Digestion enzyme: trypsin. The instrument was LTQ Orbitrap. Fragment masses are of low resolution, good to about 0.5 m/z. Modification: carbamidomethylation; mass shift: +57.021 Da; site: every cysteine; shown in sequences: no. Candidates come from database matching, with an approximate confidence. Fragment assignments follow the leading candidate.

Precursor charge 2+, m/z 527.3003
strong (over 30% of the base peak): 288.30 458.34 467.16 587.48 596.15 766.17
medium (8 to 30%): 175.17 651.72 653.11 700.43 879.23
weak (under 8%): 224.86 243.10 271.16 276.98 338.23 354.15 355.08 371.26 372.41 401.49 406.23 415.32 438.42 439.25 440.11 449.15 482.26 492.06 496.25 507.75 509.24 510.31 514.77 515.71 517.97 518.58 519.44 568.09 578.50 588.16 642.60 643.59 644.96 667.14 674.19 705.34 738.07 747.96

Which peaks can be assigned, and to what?
- 175.17: y1 +R
- 288.30: y2 +L
- 458.34: y4 +GI
- 587.48: y5 +E
- 700.43: y6 +L
- 415.32: y7²⁺ +E
- 354.15: b3 +(pyro)-QLE
- 467.16: b4 +L
- 596.15: b5 +E
- 653.11: b6 +G
- 766.17: b7 +I
- 879.23: b8 +L
- 271.16: y2-NH3
- 449.15: b4-H2O

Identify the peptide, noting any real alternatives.
- (pyro)-QLELEGILR, probability 99%

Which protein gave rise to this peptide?
Probable sucrose-phosphate synthase 1 (SPS1, Q0JGK4), residues 120 to 128; it is shared, with other genes numbering 1.

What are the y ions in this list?
y1, y2, y4, y5, y6 and y7.

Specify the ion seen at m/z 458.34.
Identity of m/z 458.34: y4 - the last 4 residues (GILR), charge 1+.

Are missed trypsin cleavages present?
No missed sites.